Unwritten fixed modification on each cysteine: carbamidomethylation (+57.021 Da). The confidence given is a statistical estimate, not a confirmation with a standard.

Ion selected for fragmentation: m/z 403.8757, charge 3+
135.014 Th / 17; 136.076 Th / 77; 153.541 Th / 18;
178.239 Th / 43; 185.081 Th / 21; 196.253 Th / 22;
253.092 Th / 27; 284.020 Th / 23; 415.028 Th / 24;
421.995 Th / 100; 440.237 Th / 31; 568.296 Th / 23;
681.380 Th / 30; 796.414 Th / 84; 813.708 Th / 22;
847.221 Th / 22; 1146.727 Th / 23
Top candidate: LYHDLQQHR [0.99]
Calculated mass: 1208.6051 Da
Neutral mass: 1208.605 Da
Peak labels:
136.076 imm(Y)
253.092 int. HD
440.237 y3
568.296 y4
681.380 y5
796.414 y6

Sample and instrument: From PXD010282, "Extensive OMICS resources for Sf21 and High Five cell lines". Species listed for the study: Spodoptera frugiperda and Trichoplusia ni. Conditions of this sample: strain: High Five; material: cells; extract: tryptic peptides, high pH reversed-phase prefractionated; method: MaxQuant Andromeda peak list, HCD FTMS. Digest: trypsin. Processing: isotope clusters collapsed and converted to charge 1; other peaks left as measured.